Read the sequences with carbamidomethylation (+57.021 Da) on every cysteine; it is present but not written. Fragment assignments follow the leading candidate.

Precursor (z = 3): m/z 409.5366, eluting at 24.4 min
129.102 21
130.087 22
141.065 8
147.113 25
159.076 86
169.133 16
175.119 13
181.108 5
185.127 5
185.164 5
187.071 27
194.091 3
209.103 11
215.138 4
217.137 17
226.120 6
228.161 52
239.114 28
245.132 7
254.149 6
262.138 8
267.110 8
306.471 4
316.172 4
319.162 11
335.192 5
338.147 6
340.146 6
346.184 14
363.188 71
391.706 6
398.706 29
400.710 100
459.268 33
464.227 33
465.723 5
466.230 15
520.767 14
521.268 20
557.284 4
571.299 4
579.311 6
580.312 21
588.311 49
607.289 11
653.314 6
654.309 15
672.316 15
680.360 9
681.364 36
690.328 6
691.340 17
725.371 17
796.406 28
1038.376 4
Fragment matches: 159.076 a2 | 175.119 y1 | 181.108 internal-AH-CO | 185.127 internal-AL | 187.071 b2 | 209.103 internal-AH | 217.137 internal-LM-CO | 239.114 internal-HE-CO | 245.132 internal-LM | 267.110 internal-HE | 338.147 internal-AHE | 340.146 internal-MAH | 346.184 y3 | 363.188 y6 2+ | 398.706 y7 2+ | 459.268 y4 | 464.227 y8 2+ | 520.767 y9 2+ | 588.311 y5 | 725.371 y6 | 796.406 y7
Putative IDs:
- DALMAHELGNR, probability 0.99
Modifications: none
Elemental formula: C50H83N17O17S
Precursor error: +0.5 ppm
Explained intensity: 50%
Protein match: Delta-aminolevulinic acid dehydratase (ALAD, A0A9L0RDT1)
Location: 228-238
Neutral mass: 1225.588 Da

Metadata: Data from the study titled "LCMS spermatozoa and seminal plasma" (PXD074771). Derived from Equus caballus. The digestion used trypsin. Instrument used: Q Exactive HF. Fragmentation used: HCD.